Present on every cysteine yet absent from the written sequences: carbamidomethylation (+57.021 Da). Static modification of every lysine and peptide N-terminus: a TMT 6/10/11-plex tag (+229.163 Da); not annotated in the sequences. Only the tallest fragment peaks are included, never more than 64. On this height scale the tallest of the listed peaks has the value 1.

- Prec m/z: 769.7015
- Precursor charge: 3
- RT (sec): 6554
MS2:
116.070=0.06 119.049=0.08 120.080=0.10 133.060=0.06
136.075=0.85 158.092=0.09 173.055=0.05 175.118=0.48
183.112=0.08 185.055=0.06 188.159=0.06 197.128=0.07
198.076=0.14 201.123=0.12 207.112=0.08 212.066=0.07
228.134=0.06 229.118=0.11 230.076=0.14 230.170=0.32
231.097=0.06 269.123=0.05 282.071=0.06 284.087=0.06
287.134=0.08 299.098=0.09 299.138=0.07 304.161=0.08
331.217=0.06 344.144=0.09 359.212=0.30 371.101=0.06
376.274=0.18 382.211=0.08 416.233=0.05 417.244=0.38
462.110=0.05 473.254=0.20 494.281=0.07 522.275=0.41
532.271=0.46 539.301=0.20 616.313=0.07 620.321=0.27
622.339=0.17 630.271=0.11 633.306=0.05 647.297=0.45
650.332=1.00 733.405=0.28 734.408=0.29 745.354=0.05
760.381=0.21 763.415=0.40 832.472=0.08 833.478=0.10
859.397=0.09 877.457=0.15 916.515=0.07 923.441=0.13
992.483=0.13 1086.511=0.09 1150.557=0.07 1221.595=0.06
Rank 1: EYQLNDSAAYYLN[+0.9840]DLER [near certain]
Calculated monoisotopic mass: 2306.0906 Da
Mass error: -3.4 ppm
Intensity explained: 67%
Bond coverage: 15 of 16
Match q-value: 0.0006
Source protein: Guanine nucleotide-binding protein G(i) subunit alpha-2 (GNAI2, P04899)
Protein positions: 146-162
Species: Homo sapiens
Stretches of unproven order: S7-A8
Interpreted peaks:
mz,ion
175.118,y1
304.161,y2
417.244,y3
532.271,y4
647.297,y5
760.381,y6
923.441,y7
1086.511,y8
359.212,b1
522.275,b2
650.332,b3
763.415,b4
877.457,b5
992.483,b6
1150.557,b8
1221.595,b9
158.092,y1-NH3
287.134,y2-NH3
630.271,y5-NH3
633.306,b3-NH3
331.217,a1
494.281,a2
622.339,a3
201.123,LN[+0.9840]-CO internal
228.134,LN internal
229.118,LN[+0.9840] internal
230.076,ND internal
344.144,LN[+0.9840]D internal
136.075,Imm-Y
230.170,tag ion

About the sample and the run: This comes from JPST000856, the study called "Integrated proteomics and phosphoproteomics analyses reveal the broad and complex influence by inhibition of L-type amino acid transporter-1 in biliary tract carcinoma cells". Sample: Homo sapiens. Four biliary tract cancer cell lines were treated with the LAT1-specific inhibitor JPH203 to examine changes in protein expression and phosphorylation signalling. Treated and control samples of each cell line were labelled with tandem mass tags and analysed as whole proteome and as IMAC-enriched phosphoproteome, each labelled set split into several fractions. Sample conditions: strain: KKU-213; material: biliary tract cancer cells; extract: whole proteome. Digest: trypsin. The data come from Q Exactive.